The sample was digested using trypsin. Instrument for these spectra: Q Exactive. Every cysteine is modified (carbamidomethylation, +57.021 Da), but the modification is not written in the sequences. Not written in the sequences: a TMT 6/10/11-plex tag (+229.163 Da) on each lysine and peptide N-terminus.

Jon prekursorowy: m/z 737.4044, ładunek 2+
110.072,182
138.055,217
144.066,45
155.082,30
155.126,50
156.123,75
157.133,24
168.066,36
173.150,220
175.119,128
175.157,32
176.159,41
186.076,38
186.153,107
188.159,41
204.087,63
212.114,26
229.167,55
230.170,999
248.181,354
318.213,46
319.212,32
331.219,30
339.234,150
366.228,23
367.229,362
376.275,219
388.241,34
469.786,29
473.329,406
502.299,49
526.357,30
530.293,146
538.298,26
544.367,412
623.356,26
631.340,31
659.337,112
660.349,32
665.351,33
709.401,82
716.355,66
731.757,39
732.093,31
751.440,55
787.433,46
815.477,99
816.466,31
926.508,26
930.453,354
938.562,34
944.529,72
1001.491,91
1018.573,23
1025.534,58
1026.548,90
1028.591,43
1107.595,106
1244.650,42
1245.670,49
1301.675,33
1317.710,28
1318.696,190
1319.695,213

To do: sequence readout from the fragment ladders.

The precursor ion (m/z 737.4044, charge 2+) has a neutral mass of 1472.794 Da.

The y-ion series, read from the C-terminus, with a start of 19.018 (water plus a proton):
y1 376.275: +357.257 = K(+229.16)
y2 473.329: +97.054 = P
y3 544.367: +71.038 = A
y 815.477: +271.110 = a gap that may be D + R (this step gives no order)
y 944.529: +129.052 = E
y 1107.595: +163.066 = Y
Gap from the last y ion to MH+: 366.21 = H with the terminal +229.16

b ions read from the N-terminal end; the starting point is a proton (1.007):
b1 367.229: +366.222 = H with the terminal +229.16
b2 530.293: +163.064 = Y
b3 659.337: +129.044 = E
b4 716.355: +57.018 = G
b6 930.453: +214.098 = a gap that may be D + V (this step gives no order)
b7 1001.491: +71.038 = A
From the last b ion to the whole peptide (MH+ - H2O): 454.30 = a gap that may be K(+229.16) + P (this step gives no order)

What the steps support is HYEG[214.098 Da]APK; they leave the rest open.

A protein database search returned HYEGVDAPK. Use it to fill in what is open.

VD weighs 214.095, for the gap of 214.098.
Its calculated mass is 1472.803 Da, and the precursor gives 1472.794.

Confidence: 0.90
Fragment annotation: whole tag at 230.170, y3+ at 544.367, y2+ at 473.329, b1+ at 367.229, b6+ at 930.453, y1+ at 376.275, Imm-H at 110.072, a1+ at 339.234, b2+ at 530.293, b3+ at 659.337, y8+ at 1107.595, y6+ at 815.477, b7+ at 1001.491, y7+ at 944.529, b4+ at 716.355, a2+ at 502.299, a3+ at 631.340, y3-H2O+ at 526.357, y7-H2O+ at 926.508